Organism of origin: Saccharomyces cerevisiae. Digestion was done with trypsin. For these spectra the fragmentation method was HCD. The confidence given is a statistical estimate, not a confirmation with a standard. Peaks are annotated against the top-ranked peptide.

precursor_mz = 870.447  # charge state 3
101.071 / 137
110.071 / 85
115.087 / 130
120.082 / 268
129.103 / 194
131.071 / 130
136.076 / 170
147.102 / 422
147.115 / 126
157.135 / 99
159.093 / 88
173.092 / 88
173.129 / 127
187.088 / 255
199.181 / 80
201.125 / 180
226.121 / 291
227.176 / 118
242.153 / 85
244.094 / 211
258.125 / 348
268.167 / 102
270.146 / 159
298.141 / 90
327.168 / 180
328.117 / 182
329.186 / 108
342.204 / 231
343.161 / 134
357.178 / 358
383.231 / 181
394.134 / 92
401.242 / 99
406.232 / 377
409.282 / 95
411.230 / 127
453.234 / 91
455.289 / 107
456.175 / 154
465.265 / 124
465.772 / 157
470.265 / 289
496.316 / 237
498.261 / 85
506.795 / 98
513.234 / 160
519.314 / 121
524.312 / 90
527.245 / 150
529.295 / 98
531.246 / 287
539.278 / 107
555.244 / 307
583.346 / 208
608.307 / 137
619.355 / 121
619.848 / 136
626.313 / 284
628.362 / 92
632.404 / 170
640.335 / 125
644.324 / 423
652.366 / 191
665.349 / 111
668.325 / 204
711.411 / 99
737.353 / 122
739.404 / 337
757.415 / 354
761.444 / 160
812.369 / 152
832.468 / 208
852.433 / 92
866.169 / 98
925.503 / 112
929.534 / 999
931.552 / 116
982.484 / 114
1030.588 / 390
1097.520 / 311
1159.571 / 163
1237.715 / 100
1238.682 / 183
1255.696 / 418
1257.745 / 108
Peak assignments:
mz,ion
147.115,y1 +K
406.232,y4 +SAT
519.314,y5 +I
632.404,y6 +L
761.444,y7 +E
832.468,y8 +A
929.534,y9 +P
465.265,y9 2+
1030.588,y10 +T
1255.696,y12 +PQ
628.362,y12 2+
258.125,b2 +AW
812.369,b8
129.103,y1-H2O
506.795,y10-H2O 2+
1238.682,y12-NH3
619.355,y12-H2O 2+
619.848,y12-NH3 2+
244.094,int. DAG
270.146,int. TPA
298.141,int. PAE
327.168,int. PQT
328.117,int. PDD
343.161,int. LND
456.175,int. PDDAG
524.312,int. PAELI
555.244,int. PDDAGV
101.071,Q immonium
159.093,W immonium
Interpretation: AWPDDAGVLSLNDPQTPAELISATK (high, 90%)
PTMs: none | Calculated mass: 2608.3021 Da | Matched intensity: 39% | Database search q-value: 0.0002 | Order not shown by the fragments: A1-W2, P3-V8, L9-D13, P14-Q15, S22-T24